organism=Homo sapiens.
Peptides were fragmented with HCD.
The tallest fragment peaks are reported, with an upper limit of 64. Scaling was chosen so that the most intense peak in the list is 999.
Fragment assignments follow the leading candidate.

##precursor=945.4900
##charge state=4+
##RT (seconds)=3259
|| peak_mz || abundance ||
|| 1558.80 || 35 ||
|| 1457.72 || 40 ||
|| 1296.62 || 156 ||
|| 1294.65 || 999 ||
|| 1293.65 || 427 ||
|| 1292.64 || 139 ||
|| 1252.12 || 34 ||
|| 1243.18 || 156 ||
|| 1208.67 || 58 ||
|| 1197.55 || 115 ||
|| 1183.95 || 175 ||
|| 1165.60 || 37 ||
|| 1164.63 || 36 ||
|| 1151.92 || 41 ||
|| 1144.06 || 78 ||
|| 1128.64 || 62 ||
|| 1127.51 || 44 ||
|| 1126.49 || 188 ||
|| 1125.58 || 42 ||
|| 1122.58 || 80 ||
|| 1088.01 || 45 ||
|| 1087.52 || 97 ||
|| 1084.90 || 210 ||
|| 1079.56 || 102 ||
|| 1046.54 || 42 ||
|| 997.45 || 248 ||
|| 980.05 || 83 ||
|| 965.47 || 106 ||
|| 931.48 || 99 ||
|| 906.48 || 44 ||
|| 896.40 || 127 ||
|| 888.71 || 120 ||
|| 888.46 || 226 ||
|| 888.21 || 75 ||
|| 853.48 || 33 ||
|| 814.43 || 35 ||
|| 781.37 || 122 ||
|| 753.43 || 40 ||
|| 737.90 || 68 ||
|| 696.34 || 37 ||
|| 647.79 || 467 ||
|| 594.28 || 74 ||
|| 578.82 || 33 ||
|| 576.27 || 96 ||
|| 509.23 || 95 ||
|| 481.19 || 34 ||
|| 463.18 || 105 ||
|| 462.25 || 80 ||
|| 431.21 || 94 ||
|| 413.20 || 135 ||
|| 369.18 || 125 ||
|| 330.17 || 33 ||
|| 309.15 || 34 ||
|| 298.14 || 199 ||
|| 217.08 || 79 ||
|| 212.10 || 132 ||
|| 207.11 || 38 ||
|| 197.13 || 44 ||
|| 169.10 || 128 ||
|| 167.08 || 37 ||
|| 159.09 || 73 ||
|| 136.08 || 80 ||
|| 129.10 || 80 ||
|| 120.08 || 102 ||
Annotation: y1-H2O 129.10, imm. W 159.09, b3-H2O 212.10, internal-PAE 298.14, b4-H2O 309.15, internal-LSE 330.17, internal-APAE 369.18, b6-H2O 509.23, y12 2+ 647.79, b15-H2O 2+ 737.90, y7 781.37, y33 4+ 888.21, y33 4+ 13C 888.46, y33 4+ 13C2 888.71, y8 896.40, y9 997.45, y30 3+ 1084.90, y20 2+ 1087.52, y10 1126.49, y21 2+ 1144.06, b12 1165.60, y33 3+ 1183.95, b24 2+ 1243.18
Assignment: ASAPAEPGWKAVLTILLAHKQSSQPAETDSMSLSEK 90%
Mods: none | Calculated mass: 3777.9247 Da | Mass error: +1.6 ppm | Explained intensity: 43% | Cleavages seen: 10 of 35 | Protein: Zinc finger C3HC-type protein 1 (ZC3HC1, Q86WB0) | Residues: 450-485 | Taxon: Homo sapiens | Precursor neutral mass: 3777.931 Da | Stretches of unproven order: A1-A3, P4-E6, P7-V12, L13-I15, L17-Q24, P25-A26, S30-K36